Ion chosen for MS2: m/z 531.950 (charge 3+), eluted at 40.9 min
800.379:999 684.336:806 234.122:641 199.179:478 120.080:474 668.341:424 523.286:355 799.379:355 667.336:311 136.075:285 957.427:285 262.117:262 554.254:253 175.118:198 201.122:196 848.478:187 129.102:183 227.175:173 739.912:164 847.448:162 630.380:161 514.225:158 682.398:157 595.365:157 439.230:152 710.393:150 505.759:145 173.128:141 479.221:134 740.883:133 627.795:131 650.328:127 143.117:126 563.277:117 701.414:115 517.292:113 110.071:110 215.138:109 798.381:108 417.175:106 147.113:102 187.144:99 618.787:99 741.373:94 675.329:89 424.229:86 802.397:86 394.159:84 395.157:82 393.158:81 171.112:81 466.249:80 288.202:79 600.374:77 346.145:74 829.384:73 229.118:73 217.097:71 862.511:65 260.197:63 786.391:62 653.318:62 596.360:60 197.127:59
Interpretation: IILEDYHDHGLLR
Confidence: firm, 99%
Alternatives: nothing close
Calculated mass: 1592.8311 Da | Share of listed intensity explained: 29% | Bonds covered: 10 of 12 | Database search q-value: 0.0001 | Taxon: Homo sapiens | Measured neutral mass: 1592.828 Da | Residues the ladder does not order: H9-L11
Peak labels:
800.379:999 [?] 684.336:806 [y11++] 234.122:641 [?] 199.179:478 [a2+] 120.080:474 [?] 668.341:424 [?] 523.286:355 [?] 799.379:355 [?] 667.336:311 [?] 136.075:285 [imm Y] 957.427:285 [?] 262.117:262 [?] 554.254:253 [?] 175.118:198 [y1+] 201.122:196 [?] 848.478:187 [?] 129.102:183 [?] 227.175:173 [b2+] 739.912:164 [?] 847.448:162 [y7+] 630.380:161 [?] 514.225:158 [?] 682.398:157 [?] 595.365:157 [y5+] 439.230:152 [?] 710.393:150 [y6+] 505.759:145 [y8++] 173.128:141 [?] 479.221:134 [?] 740.883:133 [y12++] 627.795:131 [y10++] 650.328:127 [?] 143.117:126 [?] 563.277:117 [y9++] 701.414:115 [?] 517.292:113 [?] 110.071:110 [imm H] 215.138:109 [?] 798.381:108 [?] 417.175:106 [?] 147.113:102 [?] 187.144:99 [?] 618.787:99 [y10-H2O++] 741.373:94 [?] 675.329:89 [y11-H2O++] 424.229:86 [y7++] 802.397:86 [?] 394.159:84 [?] 395.157:82 [?] 393.158:81 [?] 171.112:81 [?] 466.249:80 [?] 288.202:79 [y2+] 600.374:77 [?] 346.145:74 [?] 829.384:73 [?] 229.118:73 [?] 217.097:71 [?] 862.511:65 [?] 260.197:63 [?] 786.391:62 [?] 653.318:62 [?] 596.360:60 [?] 197.127:59 [?]

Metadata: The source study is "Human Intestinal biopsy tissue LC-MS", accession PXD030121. Organism of origin: Homo sapiens. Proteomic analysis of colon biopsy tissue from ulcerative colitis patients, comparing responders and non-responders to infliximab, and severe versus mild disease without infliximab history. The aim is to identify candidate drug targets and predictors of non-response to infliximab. The sample: material: colon biopsy tissue; clinical group: severe ulcerative colitis; treatment: none (no infliximab history). Protease for the digest: trypsin. Mass spectrometer: Orbitrap Exploris 480. Fragmentation method: HCD.